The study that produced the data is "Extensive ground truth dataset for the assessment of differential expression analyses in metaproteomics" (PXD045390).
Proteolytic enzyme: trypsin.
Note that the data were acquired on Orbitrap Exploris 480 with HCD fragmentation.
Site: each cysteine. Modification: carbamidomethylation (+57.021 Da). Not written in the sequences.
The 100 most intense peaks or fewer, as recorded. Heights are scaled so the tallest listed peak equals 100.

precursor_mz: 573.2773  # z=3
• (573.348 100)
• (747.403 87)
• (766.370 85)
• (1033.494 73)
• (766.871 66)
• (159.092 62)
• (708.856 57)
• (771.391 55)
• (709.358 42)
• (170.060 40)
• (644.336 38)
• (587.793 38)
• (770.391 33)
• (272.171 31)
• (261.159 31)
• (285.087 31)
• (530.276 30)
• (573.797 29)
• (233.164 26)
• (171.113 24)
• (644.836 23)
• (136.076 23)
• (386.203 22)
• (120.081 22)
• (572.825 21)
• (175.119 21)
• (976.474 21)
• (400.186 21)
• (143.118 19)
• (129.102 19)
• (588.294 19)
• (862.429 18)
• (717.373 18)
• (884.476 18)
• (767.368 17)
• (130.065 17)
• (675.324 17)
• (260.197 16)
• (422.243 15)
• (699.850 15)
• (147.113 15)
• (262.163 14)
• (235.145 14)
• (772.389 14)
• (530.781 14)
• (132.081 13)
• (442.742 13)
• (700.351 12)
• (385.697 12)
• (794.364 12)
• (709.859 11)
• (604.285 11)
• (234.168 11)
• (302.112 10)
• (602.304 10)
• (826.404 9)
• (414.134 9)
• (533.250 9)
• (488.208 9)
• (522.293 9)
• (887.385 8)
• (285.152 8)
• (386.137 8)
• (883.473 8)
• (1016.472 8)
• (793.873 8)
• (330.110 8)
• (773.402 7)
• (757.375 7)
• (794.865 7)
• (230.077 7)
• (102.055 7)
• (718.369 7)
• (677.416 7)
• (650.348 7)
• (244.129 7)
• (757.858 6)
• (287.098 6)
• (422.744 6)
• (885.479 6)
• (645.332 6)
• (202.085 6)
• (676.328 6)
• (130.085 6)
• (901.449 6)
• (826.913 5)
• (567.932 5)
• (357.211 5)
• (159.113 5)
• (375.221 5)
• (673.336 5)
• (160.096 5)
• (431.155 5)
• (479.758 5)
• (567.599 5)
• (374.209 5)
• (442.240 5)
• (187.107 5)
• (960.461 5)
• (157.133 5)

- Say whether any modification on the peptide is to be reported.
  None to report.

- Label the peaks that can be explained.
  175.119: y1; 422.243: y7 2+; 479.758: y8 2+; 530.276: y9 2+; 587.793: y10 2+; 644.336: y11 2+; 708.856: y12 2+; 766.370: y13 2+; 302.112: b2; 431.155: b3; 699.850: y12-H2O 2+; 757.858: y13-NH3 2+; 567.599: prec-NH3 3+; 488.208: internal DTDR; 102.055: Imm-E; 159.092: Imm-W; 160.096: Imm-W 13C; 422.744: y7 2+ 13C; 530.781: y9 2+ 13C; 567.932: prec-NH3 3+ 13C; 588.294: y10 2+ 13C; 644.836: y11 2+ 13C; 645.332: y11 2+ 13C2; 700.351: y12-H2O 2+ 13C; 709.358: y12 2+ 13C; 709.859: y12 2+ 13C2; 766.871: y13 2+ 13C; 767.368: y13 2+ 13C2

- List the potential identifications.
  WDELDTDRENGVIR
Confidence: 0.99
Probable co-eluting peptide: IGNDPQFDLK, charge 2, m/z 573.79; its peaks: 147.113: y1; 171.113: b2; 260.197: y2; 375.221: y3; 522.293: y4; 650.348: y5; 747.403: y6; 862.429: y7; 887.385: b8; 976.474: y8; 1033.494: y9